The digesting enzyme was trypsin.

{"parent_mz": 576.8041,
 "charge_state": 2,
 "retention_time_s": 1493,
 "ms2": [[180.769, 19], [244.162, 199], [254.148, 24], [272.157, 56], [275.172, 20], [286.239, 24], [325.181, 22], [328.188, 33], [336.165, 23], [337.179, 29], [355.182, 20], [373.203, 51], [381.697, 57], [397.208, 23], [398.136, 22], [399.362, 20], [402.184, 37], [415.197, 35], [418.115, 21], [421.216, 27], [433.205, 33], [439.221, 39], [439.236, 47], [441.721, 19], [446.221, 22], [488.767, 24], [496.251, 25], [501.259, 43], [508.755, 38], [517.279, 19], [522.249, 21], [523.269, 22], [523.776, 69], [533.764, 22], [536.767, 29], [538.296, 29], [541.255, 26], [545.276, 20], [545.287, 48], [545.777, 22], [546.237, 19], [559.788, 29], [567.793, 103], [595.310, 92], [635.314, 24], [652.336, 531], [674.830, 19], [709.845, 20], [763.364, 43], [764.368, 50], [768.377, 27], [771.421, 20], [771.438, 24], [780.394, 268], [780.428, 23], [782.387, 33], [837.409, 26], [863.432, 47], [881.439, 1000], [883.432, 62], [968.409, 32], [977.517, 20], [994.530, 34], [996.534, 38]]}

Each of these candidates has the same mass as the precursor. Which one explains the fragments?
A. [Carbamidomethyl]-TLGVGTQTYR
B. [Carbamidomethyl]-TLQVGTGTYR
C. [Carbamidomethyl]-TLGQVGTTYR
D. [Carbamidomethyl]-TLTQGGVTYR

It's D: [Carbamidomethyl]-TLTQGGVTYR. In terms of matched b and y ions, the counts are 4 for A, 5 for B, 4 for C and 10 for D.

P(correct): 85%
Ions assigned:
| m/z | ion |
|---|---|
| 244.162 | a2 |
| 254.148 | b2-H2O |
| 272.157 | b2 |
| 373.203 | b3 |
| 381.697 | y7-H2O++ |
| 421.216 | y3-H2O |
| 439.236 | y3 |
| 488.767 | y9-H2O++ |
| 501.259 | b4 |
| 538.296 | y4 |
| 541.255 | b5-NH3 |
| 567.793 | parent-H2O++ |
| 595.310 | y5 |
| 635.314 | y6-NH3 |
| 652.336 | y6 |
| 763.364 | y7-NH3 |
| 780.394 | y7 |
| 863.432 | y8-H2O |
| 881.439 | y8 |
| 977.517 | y9-NH3 |
| 994.530 | y9 |